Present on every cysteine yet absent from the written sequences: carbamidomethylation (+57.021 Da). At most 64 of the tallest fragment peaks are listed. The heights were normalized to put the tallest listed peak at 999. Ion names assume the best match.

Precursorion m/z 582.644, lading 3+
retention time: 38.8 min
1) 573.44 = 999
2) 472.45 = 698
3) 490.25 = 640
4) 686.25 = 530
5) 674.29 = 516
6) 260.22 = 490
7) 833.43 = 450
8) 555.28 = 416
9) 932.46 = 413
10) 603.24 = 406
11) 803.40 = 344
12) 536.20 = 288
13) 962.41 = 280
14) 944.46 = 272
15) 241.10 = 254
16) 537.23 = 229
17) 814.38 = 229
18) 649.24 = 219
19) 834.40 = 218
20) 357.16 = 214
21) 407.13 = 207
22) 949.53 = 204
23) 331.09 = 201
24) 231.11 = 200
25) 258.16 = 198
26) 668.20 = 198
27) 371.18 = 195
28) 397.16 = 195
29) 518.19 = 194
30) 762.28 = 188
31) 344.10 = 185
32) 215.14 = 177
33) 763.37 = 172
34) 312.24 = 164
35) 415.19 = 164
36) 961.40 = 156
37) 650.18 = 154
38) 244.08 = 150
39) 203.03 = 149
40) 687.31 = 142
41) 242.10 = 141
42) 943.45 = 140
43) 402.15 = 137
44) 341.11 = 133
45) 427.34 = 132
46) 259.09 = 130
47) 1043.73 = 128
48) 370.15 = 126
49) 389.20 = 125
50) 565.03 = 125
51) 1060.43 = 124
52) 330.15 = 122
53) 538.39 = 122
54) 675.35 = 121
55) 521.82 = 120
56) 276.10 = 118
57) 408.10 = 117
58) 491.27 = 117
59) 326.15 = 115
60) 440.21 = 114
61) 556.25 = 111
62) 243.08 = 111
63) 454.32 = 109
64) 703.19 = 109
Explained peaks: 260.22 = y2 | 389.20 = y3 | 490.25 = y4 | 603.24 = y5 | 674.29 = y6 | 803.40 = y7 | 402.15 = y7 2+ | 932.46 = y8 | 1060.43 = y9 | 244.08 = b2 | 357.16 = b3 | 573.44 = b5 | 686.25 = b6 | 814.38 = b7 | 943.45 = b8 | 472.45 = b8 2+ | 371.18 = y3-H2O | 555.28 = b5-H2O | 491.27 = y4 M+1 | 556.25 = b5-H2O M+1 | 675.35 = y6 M+1 | 687.31 = b6 M+1
Sequences that fit:
#1 KDIDTLQEEAITEIK, 99%
PTMs: none
Theoretical neutral mass: 1744.9095 Da
Explained intensity: 50%
Backbone bonds with an ion: 11 of 14
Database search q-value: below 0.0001
Neutral mass: 1744.910 Da

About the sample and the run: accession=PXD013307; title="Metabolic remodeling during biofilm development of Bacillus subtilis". The sample material stems from Bacillus subtilis subsp. subtilis NCIB 3610 = ATCC 6051 = DSM 10. Sample conditions: strain: NCIB 3610; material: pellicle biofilm cells; time: 32 h. Proteins were cut into peptides with trypsin. Fragmentation by HCD. Low-resolution MS/MS; allow 0.5 m/z on fragment masses.